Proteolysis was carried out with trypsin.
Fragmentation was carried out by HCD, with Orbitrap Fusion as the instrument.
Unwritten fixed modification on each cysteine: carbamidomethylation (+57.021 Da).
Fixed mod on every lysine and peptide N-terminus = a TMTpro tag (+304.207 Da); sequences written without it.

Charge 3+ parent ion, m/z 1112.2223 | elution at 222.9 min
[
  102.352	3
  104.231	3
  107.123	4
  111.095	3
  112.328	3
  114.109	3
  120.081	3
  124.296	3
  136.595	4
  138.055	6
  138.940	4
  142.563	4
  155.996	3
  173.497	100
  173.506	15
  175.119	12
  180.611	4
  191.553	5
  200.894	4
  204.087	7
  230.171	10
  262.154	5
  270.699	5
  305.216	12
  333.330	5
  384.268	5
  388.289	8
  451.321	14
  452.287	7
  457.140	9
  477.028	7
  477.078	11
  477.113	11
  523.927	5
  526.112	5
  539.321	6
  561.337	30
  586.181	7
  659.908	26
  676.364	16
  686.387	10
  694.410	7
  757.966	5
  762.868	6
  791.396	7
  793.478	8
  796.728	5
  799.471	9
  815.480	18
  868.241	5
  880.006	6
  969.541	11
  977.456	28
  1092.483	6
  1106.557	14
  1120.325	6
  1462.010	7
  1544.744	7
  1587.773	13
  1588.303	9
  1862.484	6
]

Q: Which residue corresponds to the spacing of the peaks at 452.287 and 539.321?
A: Delta = 87.034; match: serine (S) (residue mass 87.032).

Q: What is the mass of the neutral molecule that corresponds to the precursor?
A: Computed: 3333.645 Da. Method: (m/z − 1.00728) × 3.

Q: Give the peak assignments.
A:
y5: 561.337
y9: 977.456
b6 2+: 659.908
b9 2+: 815.480
y6: 676.364
prec-NH3 3+: 1106.557
cleaved tag: 305.216
y1: 175.119
b3: 686.387
b4: 799.471
y7: 791.396
b1: 452.287
b2: 539.321
y10: 1092.483
b10 2+: 880.006
b8 2+: 757.966
y2: 262.154
imm(F): 120.081

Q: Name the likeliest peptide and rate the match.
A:
1. FSFLSKPVDENNQQDGEDDSLVSR, probability 90%

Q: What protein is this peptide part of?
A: Nuclear pore complex protein Nup98-Nup96 (Nup98, Q6PFD9), residues 634 to 657.

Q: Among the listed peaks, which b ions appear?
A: b1, b2, b3, b4, b6, b8, b9 and b10.

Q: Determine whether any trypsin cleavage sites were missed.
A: Missed sites: 0.

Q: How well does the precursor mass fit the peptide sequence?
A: We calculate m/z 1112.2276, so the error is -4.8 ppm.